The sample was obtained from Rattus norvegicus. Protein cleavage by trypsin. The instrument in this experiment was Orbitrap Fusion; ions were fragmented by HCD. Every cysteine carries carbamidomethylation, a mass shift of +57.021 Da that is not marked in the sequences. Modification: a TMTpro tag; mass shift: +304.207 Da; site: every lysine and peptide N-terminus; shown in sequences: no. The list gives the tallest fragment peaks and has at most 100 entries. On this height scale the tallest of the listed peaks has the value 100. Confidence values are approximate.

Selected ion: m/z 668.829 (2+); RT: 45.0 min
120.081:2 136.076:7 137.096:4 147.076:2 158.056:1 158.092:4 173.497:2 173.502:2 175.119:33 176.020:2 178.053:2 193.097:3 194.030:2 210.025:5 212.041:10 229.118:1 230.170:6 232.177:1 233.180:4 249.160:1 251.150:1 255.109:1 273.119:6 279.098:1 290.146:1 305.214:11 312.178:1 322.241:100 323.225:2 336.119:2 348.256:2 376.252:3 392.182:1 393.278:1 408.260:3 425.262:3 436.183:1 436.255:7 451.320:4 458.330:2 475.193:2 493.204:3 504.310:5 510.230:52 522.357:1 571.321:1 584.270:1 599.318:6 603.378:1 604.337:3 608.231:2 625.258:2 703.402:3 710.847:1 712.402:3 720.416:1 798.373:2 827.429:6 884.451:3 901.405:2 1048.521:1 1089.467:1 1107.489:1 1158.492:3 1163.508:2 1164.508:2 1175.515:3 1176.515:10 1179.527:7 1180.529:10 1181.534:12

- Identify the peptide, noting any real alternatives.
  MYLDGYDR (very high)

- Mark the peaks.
  136.076 = immonium Y, 158.092 = y1-NH3, 175.119 = y1, 273.119 = y2-NH3, 290.146 = y2, 305.214 = tag ion, 336.119 = internal DGY, 392.182 = internal YLD, 408.260 = a1, 436.183 = y3-NH3, 436.255 = b1, 493.204 = y4-NH3, 510.230 = y4, 571.321 = a2, 599.318 = b2, 608.231 = y5-NH3, 625.258 = y5, 712.402 = b3, 827.429 = b4, 884.451 = b5, 901.405 = y7

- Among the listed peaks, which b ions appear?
  b1, b2, b3, b4 and b5.